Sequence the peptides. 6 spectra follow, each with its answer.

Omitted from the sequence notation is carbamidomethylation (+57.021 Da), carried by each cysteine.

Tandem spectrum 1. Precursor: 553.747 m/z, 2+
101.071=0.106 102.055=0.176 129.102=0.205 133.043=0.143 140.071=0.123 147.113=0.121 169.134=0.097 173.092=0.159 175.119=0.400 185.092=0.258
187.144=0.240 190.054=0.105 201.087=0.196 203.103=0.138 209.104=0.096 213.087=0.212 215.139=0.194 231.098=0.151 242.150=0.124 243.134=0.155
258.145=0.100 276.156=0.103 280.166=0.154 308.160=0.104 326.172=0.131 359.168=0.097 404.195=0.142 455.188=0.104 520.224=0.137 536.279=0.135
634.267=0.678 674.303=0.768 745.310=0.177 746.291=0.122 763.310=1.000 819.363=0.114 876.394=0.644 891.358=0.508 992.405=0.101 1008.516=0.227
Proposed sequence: ETLENDEEK, 99%
Intensity explained: 49%; Observed mass: 1105.479 Da
Annotation: 763.310 y6, 634.267 y5, 876.394 y7, 187.144 TL-CO internal, 213.087 b2-H2O, 129.102 y1-H2O, 215.139 TL internal, 102.055 a1, 243.134 LE internal, 231.098 b2, 203.103 a2, 520.224 y4, 326.172 b3-H2O, 147.113 y1, 276.156 y2, 258.145 y2-H2O

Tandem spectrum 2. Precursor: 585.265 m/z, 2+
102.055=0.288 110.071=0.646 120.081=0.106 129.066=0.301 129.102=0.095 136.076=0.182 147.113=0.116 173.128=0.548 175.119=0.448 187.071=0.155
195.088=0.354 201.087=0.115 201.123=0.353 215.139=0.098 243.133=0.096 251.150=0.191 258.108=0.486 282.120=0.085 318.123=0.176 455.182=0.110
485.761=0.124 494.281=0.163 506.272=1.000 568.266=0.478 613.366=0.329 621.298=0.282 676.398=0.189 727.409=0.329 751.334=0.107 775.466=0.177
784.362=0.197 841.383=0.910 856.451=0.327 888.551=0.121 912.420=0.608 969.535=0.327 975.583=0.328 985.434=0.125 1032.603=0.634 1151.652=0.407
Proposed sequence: AGEAGYDPFSR, 99%
Intensity explained: 40%; Observed mass: 1168.515 Da
Annotation: 506.272 y4, 841.383 y7, 912.420 y8, 258.108 b3, 175.119 y1, 129.066 b2, 102.055 imm(E), 621.298 y5, 784.362 y6, 136.076 imm(Y), 120.081 imm(F)

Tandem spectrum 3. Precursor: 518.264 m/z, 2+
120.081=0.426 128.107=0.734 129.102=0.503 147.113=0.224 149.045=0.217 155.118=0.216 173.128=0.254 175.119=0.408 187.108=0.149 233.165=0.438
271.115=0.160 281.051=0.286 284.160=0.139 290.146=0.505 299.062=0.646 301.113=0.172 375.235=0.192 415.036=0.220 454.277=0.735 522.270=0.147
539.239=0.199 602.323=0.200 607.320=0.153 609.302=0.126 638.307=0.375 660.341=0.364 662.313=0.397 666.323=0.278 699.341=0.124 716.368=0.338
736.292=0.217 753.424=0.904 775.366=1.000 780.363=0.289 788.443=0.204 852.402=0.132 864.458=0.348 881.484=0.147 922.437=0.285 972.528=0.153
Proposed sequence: LFDGSQVGGR, 90%
Intensity explained: 22%; Observed mass: 1034.513 Da
Annotation: 775.366 y8, 233.165 a2, 120.081 imm(F), 175.119 y1, 660.341 y7, 922.437 y9

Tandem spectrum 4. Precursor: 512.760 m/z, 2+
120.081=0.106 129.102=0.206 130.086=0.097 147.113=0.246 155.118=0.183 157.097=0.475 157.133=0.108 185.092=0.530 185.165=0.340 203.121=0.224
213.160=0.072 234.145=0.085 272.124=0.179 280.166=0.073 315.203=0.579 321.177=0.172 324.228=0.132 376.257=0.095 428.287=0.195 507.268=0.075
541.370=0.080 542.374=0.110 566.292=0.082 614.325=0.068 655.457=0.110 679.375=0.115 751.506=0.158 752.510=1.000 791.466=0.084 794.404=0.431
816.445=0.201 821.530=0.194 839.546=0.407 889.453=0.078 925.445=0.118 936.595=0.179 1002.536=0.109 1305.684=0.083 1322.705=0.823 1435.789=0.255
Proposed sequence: VMDLVEYR, 90%
Intensity explained: 11%; Observed mass: 1023.505 Da
Annotation: 794.404 y6, 203.121 a2, 925.445 y7, 679.375 y5, 566.292 y4

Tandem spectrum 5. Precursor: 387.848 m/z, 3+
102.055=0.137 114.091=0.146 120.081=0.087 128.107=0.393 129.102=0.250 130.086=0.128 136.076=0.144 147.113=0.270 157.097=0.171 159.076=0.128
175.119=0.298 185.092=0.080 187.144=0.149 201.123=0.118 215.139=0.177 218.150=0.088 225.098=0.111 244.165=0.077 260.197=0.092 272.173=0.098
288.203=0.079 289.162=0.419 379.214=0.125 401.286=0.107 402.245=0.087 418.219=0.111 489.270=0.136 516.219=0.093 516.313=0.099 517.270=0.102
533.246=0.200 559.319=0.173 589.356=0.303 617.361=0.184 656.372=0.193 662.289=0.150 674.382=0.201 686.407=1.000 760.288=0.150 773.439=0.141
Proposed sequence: SHSGFEDIGGR, 99%
Intensity explained: 21%; Observed mass: 1160.522 Da
Annotation: 289.162 y3, 175.119 y1, 760.288 b7, 102.055 imm(E), 225.098 b2, 517.270 y5, 516.219 b5, 402.245 y4, 120.081 imm(F)

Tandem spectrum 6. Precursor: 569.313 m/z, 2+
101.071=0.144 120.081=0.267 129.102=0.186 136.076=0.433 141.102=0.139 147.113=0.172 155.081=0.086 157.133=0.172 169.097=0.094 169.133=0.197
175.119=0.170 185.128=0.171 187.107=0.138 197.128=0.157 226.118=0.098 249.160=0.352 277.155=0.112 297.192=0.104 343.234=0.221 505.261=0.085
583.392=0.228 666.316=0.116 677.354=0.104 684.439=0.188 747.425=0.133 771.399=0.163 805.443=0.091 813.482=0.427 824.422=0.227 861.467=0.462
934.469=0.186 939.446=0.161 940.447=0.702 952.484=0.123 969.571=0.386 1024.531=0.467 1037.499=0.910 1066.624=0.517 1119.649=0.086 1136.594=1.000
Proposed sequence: IYNSLDLATK, 90%
Intensity explained: 23%; Observed mass: 1136.611 Da
Annotation: 1024.531 y9, 861.467 y8, 136.076 imm(Y), 249.160 a2, 129.102 y1-H2O, 147.113 y1, 747.425 y7, 277.155 b2

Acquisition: Source organism: Nicotiana benthamiana. The study isolates plant Cajal bodies from Nicotiana benthamiana leaves by fluorescence-activated nuclei and particle sorting of coilin-GFP-labelled particles and profiles them by label-free proteomics against nuclear input and negative-control samples. TurboID proximity labelling with Cajal body proteins as baits, against free TurboID, complements the isolated proteome. The deposited runs are search-engine peak list partitions, each pooling spectra from all samples of one experiment. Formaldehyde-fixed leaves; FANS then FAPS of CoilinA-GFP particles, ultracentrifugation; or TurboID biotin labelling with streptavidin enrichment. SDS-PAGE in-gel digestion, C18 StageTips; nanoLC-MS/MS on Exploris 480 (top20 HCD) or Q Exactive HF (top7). Proteins were subjected to digestion with trypsin. The software merged each recognised isotope cluster into one peak at charge 1.